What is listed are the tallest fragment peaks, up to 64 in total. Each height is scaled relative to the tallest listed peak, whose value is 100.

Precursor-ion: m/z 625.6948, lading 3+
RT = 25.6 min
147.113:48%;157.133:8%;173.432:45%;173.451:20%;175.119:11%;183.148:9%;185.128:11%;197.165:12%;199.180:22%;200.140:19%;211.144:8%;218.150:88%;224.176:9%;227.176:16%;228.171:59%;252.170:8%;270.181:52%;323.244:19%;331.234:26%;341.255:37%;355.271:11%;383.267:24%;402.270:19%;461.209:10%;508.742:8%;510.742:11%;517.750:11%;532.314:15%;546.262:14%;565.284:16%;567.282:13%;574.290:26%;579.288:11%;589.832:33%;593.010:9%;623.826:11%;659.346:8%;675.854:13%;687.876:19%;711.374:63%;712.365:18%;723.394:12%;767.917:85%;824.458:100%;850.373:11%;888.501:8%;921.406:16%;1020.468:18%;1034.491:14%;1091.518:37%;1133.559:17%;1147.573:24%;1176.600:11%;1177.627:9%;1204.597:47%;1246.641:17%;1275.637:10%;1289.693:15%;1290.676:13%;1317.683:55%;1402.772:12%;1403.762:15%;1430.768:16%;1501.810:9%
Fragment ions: y1 +K 147.113; y2 +A 218.150; y3 +I 331.234; y4 +A 402.270; y10 2+ 532.314; y11 2+ +D 589.832; y13 2+ +GD 675.854; y14 2+ +A 711.374; y15 2+ +I 767.917; y16 2+ +L 824.458; y17 2+ +K 888.501; b2 +VK 228.171; b3 +L 341.255; b13 2+ 687.876; y2-H2O 200.140; b2-NH3 211.144; b3-H2O 323.244; internal IA-CO 157.133; internal IA 185.128; internal LI-CO 199.180; internal LI 227.176; internal KLI 355.271
Likeliest peptide: VKLIAGDDRYATAVAIAK [99%]
Mods: none | Elemental formula: C84H143N23O25 | Monoisotopic mass: 1874.0625 Da | Bonds covered: 12 of 17 | From protein: Cell wall binding protein cwp2 (cwp2, Q183M5) | Taxon: Clostridioides difficile | Measured neutral mass: 1874.063 Da

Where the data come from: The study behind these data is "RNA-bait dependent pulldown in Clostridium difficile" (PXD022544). Species sampled: Clostridioides difficile 630. Sample conditions: strain: 630; material: cell lysate; extract: RNA-bait pull-down eluate (streptavidin beads). Proteins were proteolysed with trypsin. These are HCD spectra acquired on Orbitrap Fusion.